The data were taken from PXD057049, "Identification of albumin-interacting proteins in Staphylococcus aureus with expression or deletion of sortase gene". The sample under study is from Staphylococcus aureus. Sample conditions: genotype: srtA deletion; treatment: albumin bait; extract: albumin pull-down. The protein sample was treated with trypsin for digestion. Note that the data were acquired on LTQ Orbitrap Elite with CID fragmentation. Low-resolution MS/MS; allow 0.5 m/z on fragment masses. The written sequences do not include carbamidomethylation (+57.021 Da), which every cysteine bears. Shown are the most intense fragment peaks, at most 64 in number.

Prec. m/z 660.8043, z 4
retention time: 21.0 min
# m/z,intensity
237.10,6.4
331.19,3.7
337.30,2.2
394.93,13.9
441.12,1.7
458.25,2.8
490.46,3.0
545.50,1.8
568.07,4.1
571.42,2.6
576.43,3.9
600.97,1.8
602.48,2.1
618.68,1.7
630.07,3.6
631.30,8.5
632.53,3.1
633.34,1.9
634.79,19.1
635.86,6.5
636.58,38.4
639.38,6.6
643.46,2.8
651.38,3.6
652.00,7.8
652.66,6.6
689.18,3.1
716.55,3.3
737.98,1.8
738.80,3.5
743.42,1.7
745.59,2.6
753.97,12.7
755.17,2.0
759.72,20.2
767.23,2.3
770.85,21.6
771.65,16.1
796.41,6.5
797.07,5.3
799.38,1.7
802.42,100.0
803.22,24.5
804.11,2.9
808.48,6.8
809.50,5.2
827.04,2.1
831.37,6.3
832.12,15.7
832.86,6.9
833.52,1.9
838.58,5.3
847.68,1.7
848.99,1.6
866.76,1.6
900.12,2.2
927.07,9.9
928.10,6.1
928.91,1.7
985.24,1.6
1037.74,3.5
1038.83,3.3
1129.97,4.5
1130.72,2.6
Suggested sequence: VHK[Methyl]E[Methyl]CCHGDLLECADDRADLAK (50%) or VHKE[Methyl]CCHGD[Methyl]LLECADDRADLAK (20%) or VHK[Methyl]ECCHGD[Methyl]LLECADDRADLAK (10%) or another sequence or form (20%)
Peak labels, taking the likeliest candidate:
237.10  b2
331.19  y3
337.30  y6^2+
394.93  y7^2+
576.43  b9^2+
753.97  b12^2+
770.85  b19^3+
831.37  y15^2+
900.12  y16^2+
927.07  b15^2+